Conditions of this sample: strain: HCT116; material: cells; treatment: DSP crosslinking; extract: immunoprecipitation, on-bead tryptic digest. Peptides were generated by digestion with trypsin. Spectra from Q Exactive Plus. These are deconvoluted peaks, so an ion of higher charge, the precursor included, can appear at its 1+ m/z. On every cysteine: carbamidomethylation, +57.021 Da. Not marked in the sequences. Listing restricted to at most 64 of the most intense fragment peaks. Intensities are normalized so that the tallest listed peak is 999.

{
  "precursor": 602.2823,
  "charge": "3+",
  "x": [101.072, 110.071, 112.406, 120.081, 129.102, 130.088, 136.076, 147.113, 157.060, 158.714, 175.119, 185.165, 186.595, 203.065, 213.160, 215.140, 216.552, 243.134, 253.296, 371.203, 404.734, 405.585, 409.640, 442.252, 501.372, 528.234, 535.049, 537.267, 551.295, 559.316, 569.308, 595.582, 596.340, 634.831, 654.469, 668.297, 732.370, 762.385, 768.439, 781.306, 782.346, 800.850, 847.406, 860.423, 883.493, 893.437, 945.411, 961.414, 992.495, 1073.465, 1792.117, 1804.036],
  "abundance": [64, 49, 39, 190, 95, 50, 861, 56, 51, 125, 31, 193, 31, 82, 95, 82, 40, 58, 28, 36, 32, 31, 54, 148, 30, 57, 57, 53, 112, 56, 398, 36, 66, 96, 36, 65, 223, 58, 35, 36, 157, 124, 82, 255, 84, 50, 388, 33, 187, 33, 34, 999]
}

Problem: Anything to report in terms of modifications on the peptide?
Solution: The answer is no.

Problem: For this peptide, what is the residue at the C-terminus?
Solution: K, that is, lysine.

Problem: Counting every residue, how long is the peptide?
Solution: It contains 14 residues.

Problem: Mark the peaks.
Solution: y1 +K 147.113, y4 +NFE 537.267, y5 +M 668.297, y6 +N 782.346, y7 +Y 945.411, y8 +Q 1073.465, b3 +DRV 371.203, b5 +PT 569.308, b6 +Y 732.370, b7 +Q 860.423, y1-H2O 129.102, y1-NH3 130.088, y8-H2O++ 528.234, b5-H2O 551.295, Imm-Q 101.072, Imm-F 120.081, Imm-Y 136.076

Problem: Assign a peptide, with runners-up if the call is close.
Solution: DRVPTYQYNMNFEK (prob. 99%)

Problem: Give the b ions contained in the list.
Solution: b3, b5, b6 and b7.